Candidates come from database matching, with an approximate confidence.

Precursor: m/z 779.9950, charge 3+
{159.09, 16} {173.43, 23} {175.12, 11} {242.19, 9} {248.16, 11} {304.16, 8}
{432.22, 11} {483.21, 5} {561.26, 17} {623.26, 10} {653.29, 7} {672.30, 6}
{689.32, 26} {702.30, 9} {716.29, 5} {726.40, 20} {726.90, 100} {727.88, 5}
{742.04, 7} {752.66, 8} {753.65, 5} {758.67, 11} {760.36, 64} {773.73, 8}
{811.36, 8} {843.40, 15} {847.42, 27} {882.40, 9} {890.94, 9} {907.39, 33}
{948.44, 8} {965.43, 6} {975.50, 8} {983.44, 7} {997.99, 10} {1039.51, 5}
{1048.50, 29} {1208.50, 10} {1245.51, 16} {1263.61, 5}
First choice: IGDTHEGTATM(+15.99)DWM(+15.99)AQEQER
Certainty: 99%
Molecular formula: C94H144N28O38S2
Calculated mass: 2336.9638 Da
Precursor error: -0.3 ppm
Cleavages seen: 13 of 19
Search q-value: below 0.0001
Order taken from the database: I1-E6, G7-T8
Explained peaks:
- W immonium, 159.09
- y1, 175.12
- y2, 304.16
- y3, 432.22
- b10-H2O^2, 483.21
- y4, 561.26
- b12^2, 623.26
- b6, 653.29
- y5, 689.32
- b13^2, 716.29
- p-CH4SO^3, 758.67
- y6, 760.36
- b8, 811.36
- y7-CH4SO, 843.40
- b9, 882.40
- y7, 907.39
- b10-H2O, 965.43
- b10, 983.44
- y9, 1208.50
- b12, 1245.51

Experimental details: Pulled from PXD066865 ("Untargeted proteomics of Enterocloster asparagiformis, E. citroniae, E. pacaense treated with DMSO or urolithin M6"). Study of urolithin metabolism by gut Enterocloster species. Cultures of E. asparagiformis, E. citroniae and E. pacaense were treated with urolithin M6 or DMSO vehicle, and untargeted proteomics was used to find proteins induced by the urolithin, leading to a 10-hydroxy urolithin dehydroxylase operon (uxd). Digestion: trypsin. Acquisition was done on Orbitrap Fusion.